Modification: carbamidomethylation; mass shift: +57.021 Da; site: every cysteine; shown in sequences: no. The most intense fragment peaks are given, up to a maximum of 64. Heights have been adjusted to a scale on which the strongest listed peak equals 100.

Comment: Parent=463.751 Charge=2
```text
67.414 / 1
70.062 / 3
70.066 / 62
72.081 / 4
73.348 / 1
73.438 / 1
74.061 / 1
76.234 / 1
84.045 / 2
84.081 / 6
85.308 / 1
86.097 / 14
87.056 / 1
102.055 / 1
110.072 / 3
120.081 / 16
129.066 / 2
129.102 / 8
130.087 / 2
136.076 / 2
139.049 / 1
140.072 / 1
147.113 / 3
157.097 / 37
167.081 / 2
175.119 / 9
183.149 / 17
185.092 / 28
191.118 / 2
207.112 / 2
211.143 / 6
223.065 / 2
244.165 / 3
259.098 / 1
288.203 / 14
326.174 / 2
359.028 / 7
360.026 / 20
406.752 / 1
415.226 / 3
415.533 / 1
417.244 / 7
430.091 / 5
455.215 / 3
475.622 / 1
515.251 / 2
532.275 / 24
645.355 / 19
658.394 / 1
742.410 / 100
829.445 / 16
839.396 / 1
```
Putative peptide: PSPIDEIR
Est. probability: 0.99
Alternative assignments: -
Modified residues: none; Chemical formula: C40H67N11O14; Explained intensity: 77%; Specificity: one end was not made by the enzyme
Explained peaks: 175.119: y1; 288.203: y2; 417.244: y3; 532.275: y4; 645.355: y5; 742.410: y6; 829.445: y7; 415.226: y7^2+; 185.092: b2; 515.251: y4-17; 167.081: b2-18; 157.097: a2; 183.149: internal-PI-28; 211.143: internal-PI; 455.215: internal-PIDE; 70.066: imm P; 84.045: imm E-18; 86.097: imm L/I; 102.055: imm E

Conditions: Sample source (organism): Verticillium dahliae JR2. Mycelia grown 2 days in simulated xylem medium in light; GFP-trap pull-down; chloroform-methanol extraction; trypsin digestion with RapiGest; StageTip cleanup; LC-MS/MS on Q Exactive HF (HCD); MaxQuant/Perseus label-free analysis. Experimental condition: strain: JR2; material: mycelium; medium: simulated xylem medium; time: 2 days; extract: GFP pull-down eluate. The proteins had been digested by trypsin. Data were collected on Q Exactive HF. Peaks come from MaxQuant's processed lists, in which most multiply charged fragments are given as 1+.